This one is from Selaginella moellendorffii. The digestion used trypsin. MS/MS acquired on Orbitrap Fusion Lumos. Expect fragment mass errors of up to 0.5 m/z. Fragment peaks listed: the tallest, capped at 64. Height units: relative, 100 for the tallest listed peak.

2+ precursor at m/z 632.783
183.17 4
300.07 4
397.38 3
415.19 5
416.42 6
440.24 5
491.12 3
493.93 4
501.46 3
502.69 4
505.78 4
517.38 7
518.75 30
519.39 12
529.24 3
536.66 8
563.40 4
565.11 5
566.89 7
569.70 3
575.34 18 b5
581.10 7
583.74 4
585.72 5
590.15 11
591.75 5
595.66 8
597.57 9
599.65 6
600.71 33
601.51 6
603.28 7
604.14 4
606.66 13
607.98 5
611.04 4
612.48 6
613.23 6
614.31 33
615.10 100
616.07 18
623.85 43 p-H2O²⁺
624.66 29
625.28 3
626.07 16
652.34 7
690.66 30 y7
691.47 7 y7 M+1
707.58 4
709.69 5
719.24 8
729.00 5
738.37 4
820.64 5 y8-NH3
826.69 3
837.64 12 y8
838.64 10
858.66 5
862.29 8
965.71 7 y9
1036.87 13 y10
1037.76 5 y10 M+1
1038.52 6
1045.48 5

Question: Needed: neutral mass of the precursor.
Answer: 1263.551 Da = 2 × (m/z − 1.00728).

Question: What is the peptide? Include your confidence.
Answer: VEAQM(+15.99)SGGGQER
Chance of being right: 99%
Lower-ranked matches: none

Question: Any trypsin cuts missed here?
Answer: Missed sites: 0.